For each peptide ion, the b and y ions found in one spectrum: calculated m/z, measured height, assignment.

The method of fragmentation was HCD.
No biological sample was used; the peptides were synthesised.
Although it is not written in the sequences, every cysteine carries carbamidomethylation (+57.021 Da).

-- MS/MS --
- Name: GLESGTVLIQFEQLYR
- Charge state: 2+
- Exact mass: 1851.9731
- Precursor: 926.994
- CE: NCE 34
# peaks
	1682.8748 <0.010> (y14+)
	1553.8323 <0.140> (y13+)
	1466.8002 <0.190> (y12+)
	1409.7787 <0.120> (y11+)
	1308.7311 <0.360> (y10+)
	1209.6626 <1.000> (y9+)
	1096.5786 <0.790> (y8+)
	983.4945 <0.710> (y7+)
	855.4359 <0.330> (y6+)
	757.4091 <0.020> (b8+)
	708.3675 <0.140> (y5+)
	644.3250 <0.040> (b7+)
	579.3250 <0.170> (y4+)
	545.2566 <0.040> (b6+)
	451.2664 <0.090> (y3+)
	444.2089 <0.020> (b5+)
	387.1874 <0.030> (b4+)
	338.1823 <0.110> (y2+)
	300.1554 <0.090> (b3+)
	175.1190 <0.170> (y1+)
	171.1128 <0.210> (b2+)

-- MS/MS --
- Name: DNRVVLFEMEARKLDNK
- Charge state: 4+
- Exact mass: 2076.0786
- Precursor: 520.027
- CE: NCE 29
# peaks
	1233.6256 <0.010> (y10+)
	1104.5830 <0.010> (y9+)
	973.5101 <0.050> (b8+)
	844.4676 <0.080> (b7+)
	796.9269 <0.030> (y13++)
	773.4628 <0.010> (y6+)
	747.3927 <0.420> (y12++)
	697.3992 <0.410> (b6+)
	690.8506 <1.000> (y11++)
	654.6912 <0.020> (y16+++)
	617.3165 <0.680> (y10++)
	616.6769 <0.090> (y15+++)
	606.3173 <0.070> (b15+++)
	584.3151 <0.660> (b5+)
	552.7952 <0.430> (y9++)
	498.5975 <0.060> (y12+++)
	489.2667 <0.020> (y4+)
	487.2749 <0.100> (y8++)
	485.2467 <0.410> (b4+)
	460.9029 <0.190> (y11+++)
	422.7536 <0.050> (y7++)
	386.1783 <0.110> (b3+)
	376.1827 <0.040> (y3+)
	368.8658 <0.020> (y9+++)
	349.2032 <0.040> (b6++)
	325.1857 <0.020> (y8+++)
	292.6612 <0.090> (b5++)
	261.1557 <0.260> (y2+)
	243.1270 <0.030> (b4++)
	230.0771 <0.010> (b2+)
	147.1128 <0.070> (y1+)

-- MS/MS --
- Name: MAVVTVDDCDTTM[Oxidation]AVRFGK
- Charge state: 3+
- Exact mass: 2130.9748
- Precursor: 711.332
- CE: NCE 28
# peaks
	1531.6516 <0.011> (y13+)
	1301.5977 <0.022> (y11+)
	1141.5670 <0.022> (y10+)
	1026.5400 <0.056> (y9+)
	1000.9744 <0.135> (y18++)
	965.4559 <0.281> (y17++)
	915.9217 <0.708> (y16++)
	866.3875 <1.000> (y15++)
	815.8636 <0.259> (y14++)
	766.3294 <0.348> (y13++)
	708.8159 <0.101> (y12++)
	651.3025 <0.079> (y11++)
	601.3378 <0.045> (b6+)
	513.7737 <0.011> (y9++)
	507.3038 <0.090> (y4+)
	502.2694 <0.011> (b5+)
	401.2217 <0.067> (b4+)
	351.2027 <0.045> (y3+)
	302.1533 <0.405> (b3+)
	204.1343 <0.022> (y2+)
	203.0849 <0.528> (b2+)
	147.1128 <0.067> (y1+)

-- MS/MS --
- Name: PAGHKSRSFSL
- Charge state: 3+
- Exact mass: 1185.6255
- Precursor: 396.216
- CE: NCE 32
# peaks
	824.4625 <0.449> (y7+)
	696.3675 <0.808> (y6+)
	609.3355 <1.000> (y5+)
	545.2936 <0.654> (y10++)
	528.2727 <0.269> (b10++)
	509.7751 <0.256> (y9++)
	484.7567 <0.282> (b9++)
	481.2643 <0.372> (y8++)
	367.7065 <0.103> (b7++)
	363.1775 <0.179> (b4+)
	246.1399 <0.244> (b5++)
	226.1186 <0.115> (b3+)
	219.1339 <0.282> (y2+)
	182.0924 <0.103> (b4++)
	169.0972 <0.269> (b2+)
	132.1019 <0.654> (y1+)
	110.0706 <0.974> (immonium H)

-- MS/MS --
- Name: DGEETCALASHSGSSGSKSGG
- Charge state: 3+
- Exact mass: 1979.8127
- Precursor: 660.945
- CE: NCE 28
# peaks
	1218.5709 <0.010> (y14+)
	1105.4868 <0.060> (y13+)
	1034.4497 <0.080> (y12+)
	947.4177 <0.050> (y11+)
	933.4001 <0.010> (y20++)
	904.8894 <0.070> (y19++)
	876.3404 <0.040> (b8+)
	840.3681 <0.730> (y18++)
	810.3588 <0.120> (y10+)
	775.8468 <1.000> (y17++)
	763.2563 <0.050> (b7+)
	725.3230 <0.730> (y16++)
	723.3268 <0.090> (y9+)
	692.2192 <0.030> (b6+)
	666.3053 <0.060> (y8+)
	645.3077 <0.480> (y15++)
	609.7891 <0.370> (y14++)
	579.2733 <0.070> (y7+)
	553.2471 <0.530> (y13++)
	532.1885 <0.070> (b5+)
	517.7285 <0.210> (y12++)
	492.2412 <0.050> (y6+)
	474.2125 <0.090> (y11++)
	435.2198 <0.020> (y5+)
	431.1409 <0.150> (b4+)
	348.1878 <0.030> (y4+)
	302.0983 <0.420> (b3+)
	220.0928 <0.020> (y3+)
	173.0557 <0.180> (b2+)
	133.0608 <0.010> (y2+)

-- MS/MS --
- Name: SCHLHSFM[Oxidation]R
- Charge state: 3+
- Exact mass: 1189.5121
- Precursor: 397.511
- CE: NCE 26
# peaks
	806.3978 <0.090> (y6+)
	722.3039 <0.020> (b6+)
	693.3137 <0.410> (y5+)
	635.2719 <0.070> (b5+)
	556.2548 <0.620> (y4+)
	552.2473 <0.370> (y8++)
	508.7075 <0.020> (b8++)
	498.2129 <0.090> (b4+)
	472.2320 <1.000> (y7++)
	469.2228 <0.210> (y3+)
	435.1898 <0.020> (b7++)
	403.7025 <0.250> (y6++)
	385.1289 <0.220> (b3+)
	361.6556 <0.130> (b6++)
	347.1605 <0.260> (y5++)
	322.1544 <0.130> (y2+)
	318.1396 <0.440> (b5++)
	278.6310 <0.080> (y4++)
	248.0699 <0.290> (b2+)
	235.1150 <0.010> (y3++)
	175.1190 <0.110> (y1+)

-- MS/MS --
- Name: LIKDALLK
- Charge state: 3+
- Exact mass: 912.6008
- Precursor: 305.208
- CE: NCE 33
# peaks
	687.4399 <0.400> (y6+)
	559.3450 <0.500> (y5+)
	541.3344 <0.220> (b5+)
	470.2973 <0.060> (b4+)
	444.3181 <0.190> (y4+)
	373.2809 <0.150> (y3+)
	344.2236 <0.030> (y6++)
	260.1969 <0.690> (y2+)
	227.1754 <0.080> (b2+)
	147.1128 <1.000> (y1+)

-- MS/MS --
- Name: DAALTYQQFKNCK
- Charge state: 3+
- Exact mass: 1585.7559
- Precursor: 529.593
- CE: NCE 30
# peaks
	1216.5779 <0.030> (y9+)
	1115.5303 <0.040> (y8+)
	952.4669 <0.100> (y7+)
	824.4083 <0.130> (y6+)
	736.3718 <0.020> (y12++)
	700.8532 <0.630> (y11++)
	696.3497 <0.110> (y5+)
	665.3347 <0.610> (y10++)
	608.7926 <1.000> (y9++)
	558.2687 <0.380> (y8++)
	549.2814 <0.070> (y4+)
	476.7371 <0.100> (y7++)
	472.2402 <0.020> (b5+)
	421.1864 <0.110> (y3+)
	371.1925 <0.040> (b4+)
	307.1435 <0.060> (y2+)
	258.1085 <0.410> (b3+)
	187.0713 <0.640> (b2+)
	147.1128 <0.130> (y1+)

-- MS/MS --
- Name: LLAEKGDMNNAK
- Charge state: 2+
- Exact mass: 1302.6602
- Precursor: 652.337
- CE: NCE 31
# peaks
	1190.5834 <0.040> (y11+)
	1157.5619 <0.050> (b11+)
	1086.5248 <0.040> (b10+)
	1077.4994 <0.720> (y10+)
	1006.4622 <0.330> (y9+)
	972.4819 <0.090> (b9+)
	877.4196 <0.570> (y8+)
	749.3246 <1.000> (y7+)
	727.3985 <0.090> (b7+)
	692.3032 <0.110> (y6+)
	612.3715 <0.030> (b6+)
	595.7953 <0.560> (y11++)
	577.2762 <0.270> (y5+)
	543.7661 <0.030> (b10++)
	539.2533 <0.740> (y10++)
	503.7347 <0.120> (y9++)
	446.2358 <0.110> (y4+)
	439.2134 <0.380> (y8++)
	427.2551 <0.090> (b4+)
	332.1928 <0.080> (y3+)
	298.2125 <0.320> (b3+)
	227.1754 <0.740> (b2+)
	218.1499 <0.140> (y2+)
	147.1128 <0.220> (y1+)

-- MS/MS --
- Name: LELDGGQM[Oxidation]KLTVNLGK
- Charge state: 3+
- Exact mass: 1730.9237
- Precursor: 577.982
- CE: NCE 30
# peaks
	1019.5918 <0.010> (y9+)
	872.5564 <0.050> (y8+)
	809.9271 <0.290> (y15++)
	745.4058 <1.000> (y14++)
	744.4614 <0.060> (y7+)
	688.8638 <0.400> (y13++)
	631.3503 <0.440> (y12++)
	602.8395 <0.040> (y11++)
	530.3297 <0.040> (y5+)
	431.2613 <0.090> (y4+)
	317.2183 <0.060> (y3+)
	243.1339 <0.550> (b2+)
	204.1343 <0.120> (y2+)
	147.1128 <0.050> (y1+)

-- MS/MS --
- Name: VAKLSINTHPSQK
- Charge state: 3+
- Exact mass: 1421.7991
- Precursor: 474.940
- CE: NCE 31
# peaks
	1124.6058 <0.090> (y10+)
	1011.5218 <0.210> (y9+)
	924.4897 <0.100> (y8+)
	827.4985 <0.050> (b8+)
	811.4057 <0.240> (y7+)
	697.3628 <0.140> (y6+)
	662.3726 <0.230> (y12++)
	626.8541 <0.560> (y11++)
	596.3151 <0.100> (y5+)
	562.8066 <0.460> (y10++)
	506.2645 <0.540> (y9++)
	499.3239 <0.050> (b5+)
	462.7485 <0.110> (y8++)
	459.2562 <1.000> (y4+)
	412.2918 <0.130> (b4+)
	406.2065 <0.100> (y7++)
	362.2034 <0.070> (y3+)
	349.1850 <0.050> (y6++)
	299.2078 <0.050> (b3+)
	298.6612 <0.040> (y5++)
	275.1714 <0.060> (y2+)
	230.1317 <0.060> (y4++)
	171.1128 <0.230> (b2+)
	147.1128 <0.160> (y1+)

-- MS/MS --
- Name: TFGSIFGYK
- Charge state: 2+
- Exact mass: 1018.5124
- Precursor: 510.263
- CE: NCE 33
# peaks
	918.4720 <0.110> (y8+)
	771.4036 <1.000> (y7+)
	714.3821 <0.100> (y6+)
	627.3501 <0.070> (y5+)
	514.2660 <0.250> (y4+)
	459.7396 <0.010> (y8++)
	367.1976 <0.180> (y3+)
	310.1761 <0.100> (y2+)
	306.1448 <0.030> (b3+)
	249.1234 <0.120> (b2+)
	147.1128 <0.090> (y1+)

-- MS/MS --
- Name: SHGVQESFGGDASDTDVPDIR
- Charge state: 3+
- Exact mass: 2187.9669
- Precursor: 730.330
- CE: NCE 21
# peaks
	1172.4967 <0.111> (b12+)
	1101.4596 <0.111> (b11+)
	1017.4847 <0.389> (y9+)
	986.4326 <0.111> (b10+)
	930.4527 <0.389> (y8+)
	929.4112 <0.056> (b9+)
	872.3897 <0.167> (b8+)
	845.3530 <0.333> (b17++)
	815.4258 <0.333> (y7+)
	795.8188 <0.444> (b16++)
	738.3053 <0.222> (b15++)
	725.3213 <0.500> (b7+)
	714.3781 <0.333> (y6+)
	687.7815 <0.278> (b14++)
	638.2892 <0.167> (b6+)
	630.2680 <0.167> (b13++)
	599.3511 <0.222> (y5+)
	586.7520 <0.333> (b12++)
	551.2334 <0.333> (b11++)
	509.2467 <0.111> (b5+)
	500.2827 <1.000> (y4+)
	288.2030 <0.222> (y2+)
	250.6450 <0.056> (y4++)
	175.1190 <0.056> (y1+)

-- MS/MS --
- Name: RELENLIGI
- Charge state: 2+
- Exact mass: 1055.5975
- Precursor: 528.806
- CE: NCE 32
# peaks
	925.5101 <0.170> (b8+)
	868.4887 <0.370> (b7+)
	755.4046 <1.000> (b6+)
	642.3206 <0.690> (b5+)
	528.2776 <0.110> (b4+)
	399.2350 <0.030> (b3+)
	378.2060 <0.020> (b6++)
	321.6639 <0.030> (b5++)
	302.2074 <0.040> (y3+)
	286.1510 <0.020> (b2+)
	264.6425 <0.020> (b4++)
	189.1234 <0.320> (y2+)
	132.1019 <0.140> (y1+)